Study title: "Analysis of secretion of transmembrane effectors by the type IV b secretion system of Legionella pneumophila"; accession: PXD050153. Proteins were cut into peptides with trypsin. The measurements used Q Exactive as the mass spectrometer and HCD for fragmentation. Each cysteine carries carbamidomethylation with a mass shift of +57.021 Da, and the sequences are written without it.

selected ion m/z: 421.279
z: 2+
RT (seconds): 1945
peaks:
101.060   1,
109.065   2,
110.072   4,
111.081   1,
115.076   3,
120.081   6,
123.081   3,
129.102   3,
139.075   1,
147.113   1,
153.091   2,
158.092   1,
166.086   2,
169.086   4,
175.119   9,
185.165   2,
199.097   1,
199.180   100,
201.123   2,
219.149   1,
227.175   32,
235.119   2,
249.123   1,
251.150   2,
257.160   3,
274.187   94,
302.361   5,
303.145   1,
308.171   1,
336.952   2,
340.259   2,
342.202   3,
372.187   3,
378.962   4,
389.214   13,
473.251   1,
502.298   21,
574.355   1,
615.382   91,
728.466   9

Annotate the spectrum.
175.12 y1 | 274.19 y2 | 389.21 y3 | 502.30 y4 | 615.38 y5 | 728.47 y6 | 227.18 b2 | 340.26 b3 | 158.09 y1-NH3 | 257.16 y2-NH3 | 372.19 y3-NH3 | 199.18 a2 | 342.20 internal IID

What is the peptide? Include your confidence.
LIIIDVR
Confidence: 99%